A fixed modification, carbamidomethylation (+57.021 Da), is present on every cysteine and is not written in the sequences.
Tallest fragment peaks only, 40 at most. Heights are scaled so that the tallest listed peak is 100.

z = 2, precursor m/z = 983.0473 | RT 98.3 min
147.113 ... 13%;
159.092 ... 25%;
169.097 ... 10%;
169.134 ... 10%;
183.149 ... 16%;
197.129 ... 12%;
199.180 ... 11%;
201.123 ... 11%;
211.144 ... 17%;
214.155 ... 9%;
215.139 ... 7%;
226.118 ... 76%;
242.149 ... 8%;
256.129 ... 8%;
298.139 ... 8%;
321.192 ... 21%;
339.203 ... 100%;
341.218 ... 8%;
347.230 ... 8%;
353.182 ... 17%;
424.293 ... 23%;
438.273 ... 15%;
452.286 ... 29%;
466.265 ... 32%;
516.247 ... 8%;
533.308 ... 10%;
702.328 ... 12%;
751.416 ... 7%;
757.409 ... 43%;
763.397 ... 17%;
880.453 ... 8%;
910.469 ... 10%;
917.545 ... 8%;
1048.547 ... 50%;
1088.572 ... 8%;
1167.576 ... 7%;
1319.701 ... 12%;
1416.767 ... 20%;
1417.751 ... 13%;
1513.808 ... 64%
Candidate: LPQLPPSALPAEFAWTVK (99%)
Modifications: none; Chemical formula: C95H145N21O24; Calculated mass: 1964.0771 Da; Mass error: +1.5 ppm; Cleavages seen: 10 of 17; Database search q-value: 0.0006; Neutral mass: 1964.080 Da; Stretches of unproven order: L1-P2, S7-L9, P10-A11, F13-A14, T16-V17
Ion assignments: 339.20 b3, 226.12 internal PQ, 1513.81 y14, 1048.55 y9, 757.41 y14++, 466.27 internal PPSAL, 452.29 b4, 159.09 W immonium, 424.29 a4, 321.19 b3-H2O, 211.14 b2, 353.18 internal PPSA, 183.15 a2, 147.11 y1, 702.33 internal PAEFAW, 1319.70 y12, 201.12 internal TV, 533.31 y4, 169.10 internal PA, 214.16 internal QL-CO, 256.13 internal PSA, 242.15 internal QL, 347.23 y3, 298.14 internal PAE, 516.25 internal PAEFA, 917.55 b9, 880.45 y7, 751.42 y6

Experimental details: Material from Equus caballus was analysed. Enzymatic digestion was performed using trypsin. Fragmentation type: HCD.